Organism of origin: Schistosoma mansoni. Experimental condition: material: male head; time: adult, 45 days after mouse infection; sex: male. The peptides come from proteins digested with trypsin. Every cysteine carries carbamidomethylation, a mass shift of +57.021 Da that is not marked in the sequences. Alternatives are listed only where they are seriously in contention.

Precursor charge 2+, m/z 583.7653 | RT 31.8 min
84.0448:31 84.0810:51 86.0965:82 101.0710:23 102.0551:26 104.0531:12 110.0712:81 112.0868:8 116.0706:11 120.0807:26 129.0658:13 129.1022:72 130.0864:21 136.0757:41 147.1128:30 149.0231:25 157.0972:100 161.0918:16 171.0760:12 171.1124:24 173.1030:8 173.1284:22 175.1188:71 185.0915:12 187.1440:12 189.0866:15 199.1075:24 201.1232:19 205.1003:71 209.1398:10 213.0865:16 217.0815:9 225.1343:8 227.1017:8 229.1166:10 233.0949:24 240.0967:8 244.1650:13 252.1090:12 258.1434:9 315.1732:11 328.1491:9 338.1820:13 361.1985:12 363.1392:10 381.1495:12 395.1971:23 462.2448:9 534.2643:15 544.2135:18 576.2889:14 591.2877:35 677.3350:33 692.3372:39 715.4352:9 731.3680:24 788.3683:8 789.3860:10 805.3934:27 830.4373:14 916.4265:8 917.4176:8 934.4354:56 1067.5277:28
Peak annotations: 175.1188 y(1) | 361.1985 y(2) | 462.2448 y(3) | 576.2889 y(4) | 677.3350 y(5) | 805.3934 y(6) | 934.4354 y(7) | 233.0949 b(2) | 788.3683 y(6)-NH3 | 916.4265 y(7)-H2O | 917.4176 y(7)-NH3 | 205.1003 a(2) | 84.0448 immonium E-H2O | 101.0710 immonium Q | 102.0551 immonium E | 104.0531 immonium M | 112.0868 immonium R-NH3
Likeliest peptide: TMEQTNTWR
Certainty: 99%
Explained intensity: 29% | Bond coverage: 7 of 8 | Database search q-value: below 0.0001